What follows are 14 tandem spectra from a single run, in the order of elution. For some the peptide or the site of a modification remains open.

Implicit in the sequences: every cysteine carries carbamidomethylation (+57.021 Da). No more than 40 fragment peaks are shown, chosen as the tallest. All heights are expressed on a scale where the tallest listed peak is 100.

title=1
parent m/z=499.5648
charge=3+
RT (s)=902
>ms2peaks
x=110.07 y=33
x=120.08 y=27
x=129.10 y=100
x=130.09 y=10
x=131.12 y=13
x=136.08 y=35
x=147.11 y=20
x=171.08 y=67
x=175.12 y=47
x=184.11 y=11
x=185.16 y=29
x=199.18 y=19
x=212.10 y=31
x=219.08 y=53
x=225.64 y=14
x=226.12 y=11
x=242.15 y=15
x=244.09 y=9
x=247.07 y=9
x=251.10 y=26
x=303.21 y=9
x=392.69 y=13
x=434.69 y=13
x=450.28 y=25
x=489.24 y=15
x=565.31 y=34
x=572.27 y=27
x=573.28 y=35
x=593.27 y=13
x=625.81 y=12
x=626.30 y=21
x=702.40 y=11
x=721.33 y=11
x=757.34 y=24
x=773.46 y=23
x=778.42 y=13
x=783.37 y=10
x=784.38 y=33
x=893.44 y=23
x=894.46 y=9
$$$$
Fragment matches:
175.12 → y1
303.21 → y2
450.28 → y3
225.64 → y3 2+
565.31 → y4
778.42 → y6
893.44 → y7
625.81 → y10 2+
247.07 → b2
219.08 → a2
120.08 → immonium F
Sequence: DMDNKDNVDFKR [confident]
Backbone bonds with an ion: 7 of 11 | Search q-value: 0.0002 | Order not shown by the fragments: D1-M2, D3-K5, N7-V8

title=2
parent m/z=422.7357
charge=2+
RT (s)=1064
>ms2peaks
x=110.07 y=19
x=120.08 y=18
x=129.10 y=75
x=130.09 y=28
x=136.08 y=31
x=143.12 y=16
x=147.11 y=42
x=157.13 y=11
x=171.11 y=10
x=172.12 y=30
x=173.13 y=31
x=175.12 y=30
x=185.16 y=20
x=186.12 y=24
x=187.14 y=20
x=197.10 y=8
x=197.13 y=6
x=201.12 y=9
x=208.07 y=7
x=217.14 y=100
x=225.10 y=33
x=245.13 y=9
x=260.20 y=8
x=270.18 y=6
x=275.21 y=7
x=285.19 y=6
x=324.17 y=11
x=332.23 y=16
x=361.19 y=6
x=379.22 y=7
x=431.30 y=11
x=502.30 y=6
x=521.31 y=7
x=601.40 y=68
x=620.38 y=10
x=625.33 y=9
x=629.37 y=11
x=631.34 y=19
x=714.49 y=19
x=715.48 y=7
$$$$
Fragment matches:
147.11 → y1
260.20 → y2
521.31 → y4
620.38 → y5
379.22 → y6 2+
225.10 → b2
324.17 → b3
129.10 → y1-H2O
130.09 → y1-NH3
197.10 → a2
361.19 → internal-VFN
110.07 → immonium H
120.08 → immonium F
Sequence: SHVFNIK [confident]
Backbone bonds with an ion: 5 of 6 | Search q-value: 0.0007 | Order not shown by the fragments: F4-N5

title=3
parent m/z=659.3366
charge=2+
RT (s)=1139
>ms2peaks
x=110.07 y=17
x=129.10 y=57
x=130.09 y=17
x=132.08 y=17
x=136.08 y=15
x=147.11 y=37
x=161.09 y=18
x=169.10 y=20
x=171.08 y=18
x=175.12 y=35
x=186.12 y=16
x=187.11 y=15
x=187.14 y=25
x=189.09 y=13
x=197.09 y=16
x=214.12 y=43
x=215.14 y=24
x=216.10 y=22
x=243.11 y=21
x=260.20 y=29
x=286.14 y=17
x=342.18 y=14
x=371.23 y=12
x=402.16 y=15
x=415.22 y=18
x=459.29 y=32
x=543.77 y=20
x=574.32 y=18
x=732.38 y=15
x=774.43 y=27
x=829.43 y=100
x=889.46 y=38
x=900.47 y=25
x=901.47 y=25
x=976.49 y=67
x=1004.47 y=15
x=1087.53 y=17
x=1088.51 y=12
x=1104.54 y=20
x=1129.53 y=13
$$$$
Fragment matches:
147.11 → y1
260.20 → y2
459.29 → y4
574.32 → y5
774.43 → y7
889.46 → y8
976.49 → y9
1104.54 → y10
214.12 → b2
342.18 → b3
129.10 → y1-H2O
130.09 → y1-NH3
1087.53 → y10-NH3
543.77 → y10-H2O 2+
197.09 → b2-NH3
186.12 → a2
216.10 → internal-QS
243.11 → internal-NQ
402.16 → internal-SDAQ
Sequence: VNQSDISDAQIK [confident]
Backbone bonds with an ion: 8 of 11 | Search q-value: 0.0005 | Order not shown by the fragments: V1-N2, I6-S7, A9-Q10

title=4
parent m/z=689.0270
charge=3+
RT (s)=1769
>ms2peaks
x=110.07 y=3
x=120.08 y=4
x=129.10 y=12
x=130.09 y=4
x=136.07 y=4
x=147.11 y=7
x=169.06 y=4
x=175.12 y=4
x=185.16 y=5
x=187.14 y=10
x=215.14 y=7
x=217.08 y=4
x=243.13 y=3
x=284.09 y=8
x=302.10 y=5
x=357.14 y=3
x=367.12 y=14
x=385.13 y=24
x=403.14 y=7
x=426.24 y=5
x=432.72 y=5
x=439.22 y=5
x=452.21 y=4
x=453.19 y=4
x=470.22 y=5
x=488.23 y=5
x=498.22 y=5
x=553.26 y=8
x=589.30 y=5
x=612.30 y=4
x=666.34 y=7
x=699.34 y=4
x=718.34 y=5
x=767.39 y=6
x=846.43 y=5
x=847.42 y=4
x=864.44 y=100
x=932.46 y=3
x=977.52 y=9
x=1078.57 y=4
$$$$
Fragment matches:
175.12 → y1
612.30 → y5
699.34 → y6
357.14 → b4-NH3
553.26 → b6-NH3
767.39 → b15-NH3 2+
Sequence: TTGNPVREEIVAVSPPQDR [possible]

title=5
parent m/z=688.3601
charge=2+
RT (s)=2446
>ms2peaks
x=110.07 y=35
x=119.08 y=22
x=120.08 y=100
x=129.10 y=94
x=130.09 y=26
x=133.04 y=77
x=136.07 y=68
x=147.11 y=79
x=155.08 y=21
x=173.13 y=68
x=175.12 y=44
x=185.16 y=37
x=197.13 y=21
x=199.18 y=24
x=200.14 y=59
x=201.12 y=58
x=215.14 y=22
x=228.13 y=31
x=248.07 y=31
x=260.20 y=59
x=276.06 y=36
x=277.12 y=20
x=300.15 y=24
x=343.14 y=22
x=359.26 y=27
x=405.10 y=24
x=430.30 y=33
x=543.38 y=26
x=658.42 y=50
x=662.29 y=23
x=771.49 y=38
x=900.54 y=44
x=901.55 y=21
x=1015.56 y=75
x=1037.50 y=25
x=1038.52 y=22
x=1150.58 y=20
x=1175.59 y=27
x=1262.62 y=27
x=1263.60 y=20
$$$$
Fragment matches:
147.11 → y1
260.20 → y2
359.26 → y3
430.30 → y4
543.38 → y5
658.42 → y6
771.49 → y7
900.54 → y8
1015.56 → y9
1175.59 → y10
1262.62 → y11
201.12 → b2
129.10 → y1-H2O
130.09 → y1-NH3
343.14 → b3-H2O
173.13 → a2
248.07 → internal-SC
276.06 → internal-CD
300.15 → internal-DLA
405.10 → internal-CDE
133.04 → immonium C(cam)
Sequence: LSCDEIDLAVLK [confident]
Backbone bonds with an ion: 11 of 11 | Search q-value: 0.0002 | Order not shown by the fragments: none

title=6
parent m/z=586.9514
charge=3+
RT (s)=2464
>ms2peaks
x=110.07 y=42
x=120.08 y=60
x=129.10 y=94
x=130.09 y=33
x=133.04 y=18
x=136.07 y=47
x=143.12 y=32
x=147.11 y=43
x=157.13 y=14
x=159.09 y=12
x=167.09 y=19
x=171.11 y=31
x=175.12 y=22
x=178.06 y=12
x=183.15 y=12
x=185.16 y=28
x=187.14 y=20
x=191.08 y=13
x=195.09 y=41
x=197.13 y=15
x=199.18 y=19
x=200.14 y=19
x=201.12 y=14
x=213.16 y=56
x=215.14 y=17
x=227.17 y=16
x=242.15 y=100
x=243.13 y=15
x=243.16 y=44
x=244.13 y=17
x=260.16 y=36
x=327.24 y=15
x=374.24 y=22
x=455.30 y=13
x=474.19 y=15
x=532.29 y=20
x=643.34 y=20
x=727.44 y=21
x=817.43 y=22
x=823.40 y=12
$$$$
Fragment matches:
147.11 → y1
195.09 → b2
178.06 → b3 2+
129.10 → y1-H2O
130.09 → y1-NH3
643.34 → y11-H2O 2+
167.09 → a2
110.07 → immonium H
120.08 → immonium F
133.04 → immonium C(cam)
Sequence: GHCTISDMFHLEAIK [possible]

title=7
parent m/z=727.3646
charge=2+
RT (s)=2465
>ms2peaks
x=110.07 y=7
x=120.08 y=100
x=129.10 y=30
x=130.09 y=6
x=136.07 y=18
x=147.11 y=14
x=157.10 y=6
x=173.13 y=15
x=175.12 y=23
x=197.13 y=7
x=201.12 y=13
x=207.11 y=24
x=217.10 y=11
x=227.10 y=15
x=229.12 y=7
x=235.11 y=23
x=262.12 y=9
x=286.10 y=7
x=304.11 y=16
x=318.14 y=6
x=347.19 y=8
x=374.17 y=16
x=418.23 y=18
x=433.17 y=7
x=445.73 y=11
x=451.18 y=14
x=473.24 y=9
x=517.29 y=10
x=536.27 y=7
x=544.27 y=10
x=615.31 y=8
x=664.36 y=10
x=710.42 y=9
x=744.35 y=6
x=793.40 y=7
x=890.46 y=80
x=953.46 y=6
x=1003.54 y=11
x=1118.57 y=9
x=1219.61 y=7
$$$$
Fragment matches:
147.11 → y1
347.19 → y3
418.23 → y4
517.29 → y5
664.36 → y6
793.40 → y7
890.46 → y8
445.73 → y8 2+
1003.54 → y9
1118.57 → y10
1219.61 → y11
235.11 → b2
451.18 → b4
129.10 → y1-H2O
130.09 → y1-NH3
217.10 → b2-H2O
318.14 → b3-H2O
433.17 → b4-H2O
207.11 → a2
201.12 → internal-DL-CO
227.10 → internal-PE
229.12 → internal-DL
286.10 → internal-STD-H2O
304.11 → internal-STD
374.17 → internal-PEF
473.24 → internal-PEFV
544.27 → internal-PEFVA
615.31 → internal-PEFVAA
120.08 → immonium F
Sequence: FSTDLPEFVAAEK [confident]
Backbone bonds with an ion: 10 of 12 | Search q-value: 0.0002 | Order not shown by the fragments: F1-S2, A11-E12

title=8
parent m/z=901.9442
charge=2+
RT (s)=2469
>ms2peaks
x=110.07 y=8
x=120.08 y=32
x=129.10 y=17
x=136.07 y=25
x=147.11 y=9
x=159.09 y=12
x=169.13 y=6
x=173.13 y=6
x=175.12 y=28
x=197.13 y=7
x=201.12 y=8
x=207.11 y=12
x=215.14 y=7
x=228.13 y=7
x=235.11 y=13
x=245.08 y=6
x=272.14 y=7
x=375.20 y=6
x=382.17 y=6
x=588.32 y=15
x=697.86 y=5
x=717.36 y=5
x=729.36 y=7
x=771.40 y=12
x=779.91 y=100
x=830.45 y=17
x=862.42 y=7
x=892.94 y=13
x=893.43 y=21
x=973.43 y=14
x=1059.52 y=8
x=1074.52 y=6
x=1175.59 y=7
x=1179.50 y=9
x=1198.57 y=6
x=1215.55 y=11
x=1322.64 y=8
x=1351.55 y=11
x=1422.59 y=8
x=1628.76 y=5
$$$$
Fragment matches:
175.12 → y1
588.32 → y4
717.36 → y5
830.45 → y6
1059.52 → y8
779.91 → y12 2+
245.08 → b2
973.43 → b8
1215.55 → b10
1628.76 → b13
272.14 → y2-NH3
697.86 → y11-NH3 2+
771.40 → y12-NH3 2+
892.94 → p-H2O 2+
893.43 → p-NH3 2+
169.13 → internal-PV-CO
197.13 → internal-PV
228.13 → internal-LN
120.08 → immonium F
159.09 → immonium W
Sequence: EDFPVRNDIEWLNR [probable]
Backbone bonds with an ion: 6 of 13 | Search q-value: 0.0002 | Order not shown by the fragments: E1-D2, F3-R6, N7-D8, W11-N13

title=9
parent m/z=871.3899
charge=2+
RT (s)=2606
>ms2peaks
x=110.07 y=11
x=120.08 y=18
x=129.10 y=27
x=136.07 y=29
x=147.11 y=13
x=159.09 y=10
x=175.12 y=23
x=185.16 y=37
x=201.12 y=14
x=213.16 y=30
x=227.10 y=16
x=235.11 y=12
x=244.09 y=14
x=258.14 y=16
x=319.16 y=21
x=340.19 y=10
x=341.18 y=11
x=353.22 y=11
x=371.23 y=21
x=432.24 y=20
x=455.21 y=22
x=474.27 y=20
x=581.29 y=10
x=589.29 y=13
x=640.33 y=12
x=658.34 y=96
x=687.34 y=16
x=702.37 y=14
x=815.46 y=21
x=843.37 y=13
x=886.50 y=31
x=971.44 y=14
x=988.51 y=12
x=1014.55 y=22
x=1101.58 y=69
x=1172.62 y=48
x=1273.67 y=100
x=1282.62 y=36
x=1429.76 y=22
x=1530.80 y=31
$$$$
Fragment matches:
175.12 → y1
581.29 → y4
843.37 → y6
971.44 → y7
1282.62 → y10
120.08 → immonium F
Sequence: DTQDPTLQFDFVCR [probable]
Backbone bonds with an ion: 5 of 13 | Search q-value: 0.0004 | Order not shown by the fragments: D1-D4, P5-L7, F9-D10, F11-C13
Probable co-eluting peptide: IVTGVTASQALLDEAVR (2+, m/z 871.99): b2 213.16, b4 371.23, y4 474.27, y5 589.29, y6 702.37, y7 815.46, y8 886.50, y9 1014.55, y10 1101.58, y11 1172.62, y12 1273.67, y14 1429.76, y15 1530.80

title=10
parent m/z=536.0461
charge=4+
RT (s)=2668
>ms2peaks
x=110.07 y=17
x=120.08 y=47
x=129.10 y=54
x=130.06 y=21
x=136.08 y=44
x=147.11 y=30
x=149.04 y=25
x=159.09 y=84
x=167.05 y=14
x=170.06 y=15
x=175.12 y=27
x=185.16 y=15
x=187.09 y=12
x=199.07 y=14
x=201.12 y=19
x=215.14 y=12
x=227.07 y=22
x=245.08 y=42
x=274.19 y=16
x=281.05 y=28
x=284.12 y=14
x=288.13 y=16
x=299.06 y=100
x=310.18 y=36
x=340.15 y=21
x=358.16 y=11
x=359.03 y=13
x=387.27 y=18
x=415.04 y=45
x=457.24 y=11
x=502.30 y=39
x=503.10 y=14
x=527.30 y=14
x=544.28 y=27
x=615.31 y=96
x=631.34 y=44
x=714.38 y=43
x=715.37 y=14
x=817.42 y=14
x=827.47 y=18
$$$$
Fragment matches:
175.12 → y1
274.19 → y2
387.27 → y3
502.30 → y4
631.34 → y5
817.42 → y6
527.30 → b10 2+
284.12 → internal-PAD
340.15 → internal-EDI-H2O
358.16 → internal-EDI
159.09 → immonium W
Sequence: KLGLETKPADLSAWEDIVR [probable]
Backbone bonds with an ion: 7 of 18 | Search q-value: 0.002 | Order not shown by the fragments: K1-D10, L11-A13

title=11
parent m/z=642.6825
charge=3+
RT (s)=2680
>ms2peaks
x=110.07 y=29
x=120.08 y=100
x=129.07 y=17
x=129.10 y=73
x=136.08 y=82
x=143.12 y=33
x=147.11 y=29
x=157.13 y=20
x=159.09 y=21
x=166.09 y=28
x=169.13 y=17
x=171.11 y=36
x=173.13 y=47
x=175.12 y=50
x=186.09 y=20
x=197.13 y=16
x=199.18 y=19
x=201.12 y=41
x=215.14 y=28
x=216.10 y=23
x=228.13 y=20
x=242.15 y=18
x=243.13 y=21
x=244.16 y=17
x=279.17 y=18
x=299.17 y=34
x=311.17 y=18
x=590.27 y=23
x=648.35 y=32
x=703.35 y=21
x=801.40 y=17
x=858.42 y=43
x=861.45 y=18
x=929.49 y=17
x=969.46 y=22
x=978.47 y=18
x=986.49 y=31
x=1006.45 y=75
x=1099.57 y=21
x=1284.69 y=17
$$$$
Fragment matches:
147.11 → y1
801.40 → y7
858.42 → y8
986.49 → y9
1099.57 → y10
129.07 → b2
216.10 → b3
129.10 → y1-H2O
969.46 → y9-NH3
311.17 → b4-H2O
299.17 → internal-LGQ
110.07 → immonium H
Sequence: AGSISLLGQIQGSLSTHEK [probable]
Backbone bonds with an ion: 7 of 18 | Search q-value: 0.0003 | Order not shown by the fragments: A1-G2, I4-Q9, S13-E18

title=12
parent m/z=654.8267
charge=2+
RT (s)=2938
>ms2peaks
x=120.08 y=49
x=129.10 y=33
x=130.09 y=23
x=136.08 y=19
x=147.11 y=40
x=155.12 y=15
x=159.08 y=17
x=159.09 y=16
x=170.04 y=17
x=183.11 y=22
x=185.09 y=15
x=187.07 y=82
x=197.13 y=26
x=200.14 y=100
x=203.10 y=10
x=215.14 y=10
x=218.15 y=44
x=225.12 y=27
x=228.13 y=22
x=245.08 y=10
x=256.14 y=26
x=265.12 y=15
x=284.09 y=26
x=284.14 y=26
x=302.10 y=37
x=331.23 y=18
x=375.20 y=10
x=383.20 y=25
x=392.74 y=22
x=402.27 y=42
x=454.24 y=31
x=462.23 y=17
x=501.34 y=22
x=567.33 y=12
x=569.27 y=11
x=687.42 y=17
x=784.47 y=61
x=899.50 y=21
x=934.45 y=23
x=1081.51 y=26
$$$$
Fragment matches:
147.11 → y1
462.23 → y3
934.45 → y7
1081.51 → y8
228.13 → b2
375.20 → b3
129.10 → y1-H2O
130.09 → y1-NH3
200.14 → a2
120.08 → immonium F
159.09 → immonium W
Sequence: NLFTELEWEK [probable]
Backbone bonds with an ion: 4 of 9 | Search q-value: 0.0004 | Order not shown by the fragments: N1-L2, T4-E7, W8-E9

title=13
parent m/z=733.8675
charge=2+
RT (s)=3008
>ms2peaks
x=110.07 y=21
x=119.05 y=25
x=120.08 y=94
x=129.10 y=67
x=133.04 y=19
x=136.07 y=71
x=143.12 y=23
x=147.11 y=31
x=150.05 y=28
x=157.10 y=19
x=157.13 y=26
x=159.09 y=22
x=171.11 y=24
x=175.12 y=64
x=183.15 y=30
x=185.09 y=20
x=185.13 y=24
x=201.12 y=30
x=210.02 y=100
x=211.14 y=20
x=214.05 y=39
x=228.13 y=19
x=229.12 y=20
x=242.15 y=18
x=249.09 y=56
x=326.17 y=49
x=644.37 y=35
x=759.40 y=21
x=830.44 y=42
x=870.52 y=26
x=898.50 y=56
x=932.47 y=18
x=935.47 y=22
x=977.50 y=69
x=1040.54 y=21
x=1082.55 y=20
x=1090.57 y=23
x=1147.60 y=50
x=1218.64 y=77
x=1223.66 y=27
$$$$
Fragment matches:
175.12 → y1
644.37 → y6
759.40 → y7
830.44 → y8
977.50 → y9
1090.57 → y10
1147.60 → y11
1218.64 → y12
249.09 → b2
185.09 → b2-CH4SO
242.15 → internal-AGL
120.08 → immonium F
Sequence: TM[Oxidation]AGLFADLIGADR [confident]
Backbone bonds with an ion: 8 of 13 | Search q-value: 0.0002 | Order not shown by the fragments: T1-M2, L9-D13

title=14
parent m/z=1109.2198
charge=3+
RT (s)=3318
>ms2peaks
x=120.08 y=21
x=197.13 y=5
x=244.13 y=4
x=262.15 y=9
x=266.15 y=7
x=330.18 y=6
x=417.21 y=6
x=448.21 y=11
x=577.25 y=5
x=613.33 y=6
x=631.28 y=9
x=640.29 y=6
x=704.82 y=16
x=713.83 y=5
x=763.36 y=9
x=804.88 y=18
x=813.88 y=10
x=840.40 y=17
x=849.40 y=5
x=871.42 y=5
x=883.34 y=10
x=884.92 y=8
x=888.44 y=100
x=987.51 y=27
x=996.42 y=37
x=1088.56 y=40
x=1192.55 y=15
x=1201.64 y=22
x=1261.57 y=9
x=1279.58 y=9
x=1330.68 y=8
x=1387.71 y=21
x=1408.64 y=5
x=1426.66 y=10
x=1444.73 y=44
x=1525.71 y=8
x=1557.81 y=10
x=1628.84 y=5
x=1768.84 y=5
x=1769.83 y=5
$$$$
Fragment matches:
262.15 → y2
448.21 → y4
577.25 → y5
888.44 → y8
987.51 → y9
1088.56 → y10
1201.64 → y11
1330.68 → y12
1387.71 → y13
1444.73 → y14
1557.81 → y15
1628.84 → y16
883.34 → b8
996.42 → b9
1192.55 → b11
1279.58 → b12
640.29 → b12 2+
713.83 → b13 2+
1525.71 → b14
763.36 → b14 2+
813.88 → b15 2+
849.40 → b16 2+
1768.84 → b17
884.92 → b17 2+
871.42 → y8-NH3
1261.57 → b12-H2O
631.28 → b12-H2O 2+
1408.64 → b13-H2O
704.82 → b13-H2O 2+
804.88 → b15-H2O 2+
840.40 → b16-H2O 2+
197.13 → internal-PV
244.13 → internal-TAA
120.08 → immonium F
Sequence: DGDDLHTELPVSFVTAALGGELTVPTLEGESR [confident]
Backbone bonds with an ion: 19 of 31 | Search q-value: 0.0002 | Order not shown by the fragments: D1-E8, P10-V11, P25-L27, G29-E30, S31-R32

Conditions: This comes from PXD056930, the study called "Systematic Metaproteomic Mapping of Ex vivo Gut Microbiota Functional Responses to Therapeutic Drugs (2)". Sample conditions: organism: human gut metagenome; material: feces (ex vivo cultured gut microbiota). Proteins were subjected to digestion with trypsin. These are HCD spectra acquired on Orbitrap Exploris 480.